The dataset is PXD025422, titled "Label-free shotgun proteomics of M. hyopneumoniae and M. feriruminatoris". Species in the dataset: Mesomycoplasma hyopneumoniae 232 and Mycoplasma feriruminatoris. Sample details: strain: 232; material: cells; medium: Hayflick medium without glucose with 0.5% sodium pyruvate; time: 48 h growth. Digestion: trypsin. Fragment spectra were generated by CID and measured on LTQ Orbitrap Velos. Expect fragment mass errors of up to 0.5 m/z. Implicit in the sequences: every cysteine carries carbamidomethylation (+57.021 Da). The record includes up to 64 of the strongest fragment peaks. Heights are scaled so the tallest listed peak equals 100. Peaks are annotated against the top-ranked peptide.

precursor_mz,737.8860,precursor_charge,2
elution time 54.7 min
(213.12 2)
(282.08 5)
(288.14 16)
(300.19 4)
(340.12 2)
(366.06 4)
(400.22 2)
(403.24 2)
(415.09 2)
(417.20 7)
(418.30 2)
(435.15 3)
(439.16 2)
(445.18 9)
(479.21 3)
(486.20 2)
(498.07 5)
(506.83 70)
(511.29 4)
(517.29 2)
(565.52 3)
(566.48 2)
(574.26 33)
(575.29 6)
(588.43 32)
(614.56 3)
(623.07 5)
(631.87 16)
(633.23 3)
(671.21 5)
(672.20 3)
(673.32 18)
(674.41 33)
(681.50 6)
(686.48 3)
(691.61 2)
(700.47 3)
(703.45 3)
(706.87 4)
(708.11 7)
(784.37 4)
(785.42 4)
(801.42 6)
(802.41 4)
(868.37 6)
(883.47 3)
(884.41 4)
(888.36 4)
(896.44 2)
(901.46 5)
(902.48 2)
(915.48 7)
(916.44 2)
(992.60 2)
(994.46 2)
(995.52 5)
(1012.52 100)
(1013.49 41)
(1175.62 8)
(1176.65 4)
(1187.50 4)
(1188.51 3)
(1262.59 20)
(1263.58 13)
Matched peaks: y2 +IR (288.14), y3 +D (403.24), y4 +N (517.29), y5 +G (574.26), y6 +V (673.32), y7 +Q (801.42), y8 +N (915.48), y9 +P (1012.52), y9^2 (506.83), y10 +Y (1175.62), y10^2 (588.43), y11 +S (1262.59), y11^2 (631.87), b2 +IV (213.12), b3 +S (300.19), b6 +YPN (674.41), b7 +Q (802.41), b8 +V (901.46), b11 +GND (1187.50), y9-H2O (994.46), y9-NH3 (995.52), b3-H2O (282.08), b4-H2O (445.18), b7-NH3 (785.42), b8-H2O (883.47), b8-NH3 (884.41), y5 M+1 (575.29), b8 M+1 (902.48), y8 M+1 (916.44), y9 M+1 (1013.49), y10 M+1 (1176.65), b11 M+1 (1188.51), y11 M+1 (1263.58)
Top hit: IVSYPNQVGNDIR 99%
Modifications: none; Calculated mass: 1473.7576 Da; Backbone bonds with an ion: 10 of 12; Protein: DUF1410 domain-containing protein (mhp447, Q600K8); Residues: 810-822; Species: Mesomycoplasma hyopneumoniae; Measured neutral mass: 1473.757 Da